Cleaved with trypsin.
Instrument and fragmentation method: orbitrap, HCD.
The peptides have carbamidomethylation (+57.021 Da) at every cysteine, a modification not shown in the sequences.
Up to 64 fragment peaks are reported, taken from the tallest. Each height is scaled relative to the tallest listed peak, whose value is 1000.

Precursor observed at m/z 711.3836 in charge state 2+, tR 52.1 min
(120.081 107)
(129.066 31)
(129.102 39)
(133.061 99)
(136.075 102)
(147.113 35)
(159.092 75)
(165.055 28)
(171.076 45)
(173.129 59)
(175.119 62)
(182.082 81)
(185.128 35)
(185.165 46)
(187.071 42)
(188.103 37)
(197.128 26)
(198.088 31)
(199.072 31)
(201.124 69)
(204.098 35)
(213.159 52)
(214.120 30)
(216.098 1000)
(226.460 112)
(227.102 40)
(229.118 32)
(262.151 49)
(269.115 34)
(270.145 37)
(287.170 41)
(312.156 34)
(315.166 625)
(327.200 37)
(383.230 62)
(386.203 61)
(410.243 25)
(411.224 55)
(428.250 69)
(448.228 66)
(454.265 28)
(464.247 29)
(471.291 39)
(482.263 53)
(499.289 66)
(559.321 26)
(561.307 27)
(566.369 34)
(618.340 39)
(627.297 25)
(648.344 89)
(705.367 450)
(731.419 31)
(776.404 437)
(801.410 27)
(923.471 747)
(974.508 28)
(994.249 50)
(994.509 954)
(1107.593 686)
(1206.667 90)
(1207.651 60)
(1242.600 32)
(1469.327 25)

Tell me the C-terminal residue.
That is arginine (R).

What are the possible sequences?
- TNVLAFAGSLWSR (prob. 99%)

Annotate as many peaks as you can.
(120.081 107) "F immonium"
(129.066 31) "internal-AG"
(129.102 39) "unknown"
(133.061 99) "unknown"
(136.075 102) "unknown"
(147.113 35) "unknown"
(159.092 75) "W immonium"
(165.055 28) "unknown"
(171.076 45) "unknown"
(173.129 59) "internal-SL-CO"
(175.119 62) "y1+"
(182.082 81) "unknown"
(185.128 35) "internal-LA"
(185.165 46) "internal-VL-CO"
(187.071 42) "unknown"
(188.103 37) "a2+"
(197.128 26) "unknown"
(198.088 31) "b2-H2O+"
(199.072 31) "b2-NH3+"
(201.124 69) "internal-SL"
(204.098 35) "unknown"
(213.159 52) "internal-VL"
(214.120 30) "internal-NV"
(216.098 1000) "b2+"
(226.460 112) "unknown"
(227.102 40) "unknown"
(229.118 32) "unknown"
(262.151 49) "y2+"
(269.115 34) "unknown"
(270.145 37) "unknown"
(287.170 41) "a3+"
(312.156 34) "unknown"
(315.166 625) "b3+"
(327.200 37) "internal-NVL"
(383.230 62) "unknown"
(386.203 61) "unknown"
(410.243 25) "b4-H2O+"
(411.224 55) "b4-NH3+"
(428.250 69) "b4+"
(448.228 66) "y3+"
(454.265 28) "unknown"
(464.247 29) "unknown"
(471.291 39) "a5+"
(482.263 53) "b5-NH3+"
(499.289 66) "b5+"
(559.321 26) "unknown"
(561.307 27) "unknown"
(566.369 34) "unknown"
(618.340 39) "unknown"
(627.297 25) "unknown"
(648.344 89) "y5+"
(705.367 450) "y6+"
(731.419 31) "unknown"
(776.404 437) "y7+"
(801.410 27) "unknown"
(923.471 747) "y8+"
(974.508 28) "unknown"
(994.249 50) "unknown"
(994.509 954) "y9+"
(1107.593 686) "y10+"
(1206.667 90) "y11+"
(1207.651 60) "unknown"
(1242.600 32) "unknown"
(1469.327 25) "unknown"

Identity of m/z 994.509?
The ion observed at m/z 994.509 is y9+. It represents the last 9 residues (AFAGSLWSR), charge 1+.

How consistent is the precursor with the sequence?
Taking 711.3804 as the calculated m/z, the error equals +4.5 ppm.

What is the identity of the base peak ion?
The m/z 216.098 peak is b2+, meaning the first 2 residues (TN), charge 1+.